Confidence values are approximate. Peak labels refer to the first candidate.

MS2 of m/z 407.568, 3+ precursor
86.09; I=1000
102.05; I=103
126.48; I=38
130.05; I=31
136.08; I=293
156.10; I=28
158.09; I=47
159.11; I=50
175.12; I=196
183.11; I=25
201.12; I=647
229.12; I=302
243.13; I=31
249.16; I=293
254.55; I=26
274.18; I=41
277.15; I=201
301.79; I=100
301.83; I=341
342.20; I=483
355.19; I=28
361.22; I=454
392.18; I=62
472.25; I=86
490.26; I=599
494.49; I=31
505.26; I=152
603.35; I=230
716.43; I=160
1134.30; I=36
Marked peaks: 175.12 -> y1, 274.18 -> y2, 361.22 -> y3, 490.26 -> y4, 603.35 -> y5, 716.43 -> y6, 229.12 -> b2, 342.20 -> b3, 505.26 -> b4, 158.09 -> y1-NH3, 472.25 -> y4-H2O, 201.12 -> a2, 249.16 -> internal LY-CO, 277.15 -> internal LY, 86.09 -> imm L/I, 102.05 -> imm E, 136.08 -> imm Y
Peptide: DILYLLESVR (prob. 99%)
Modifications: none
Share of listed intensity explained: 86%
Backbone bonds with an ion: 8 of 9
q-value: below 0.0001
Order not fixed by the main ion series: D1-I2

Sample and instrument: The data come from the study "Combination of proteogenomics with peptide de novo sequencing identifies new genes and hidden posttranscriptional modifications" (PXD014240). Taxonomy: Sordaria macrospora. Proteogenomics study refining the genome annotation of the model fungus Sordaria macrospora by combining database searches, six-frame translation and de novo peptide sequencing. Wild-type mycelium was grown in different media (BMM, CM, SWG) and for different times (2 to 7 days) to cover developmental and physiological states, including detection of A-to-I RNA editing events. Sample conditions: strain: R19027 (wild type); genotype: wild type; genome: PRJNA391581; material: mycelium; time: 7 days; medium: BMM liquid medium; method: trypsin digestion, pH 8. The digesting enzyme was trypsin.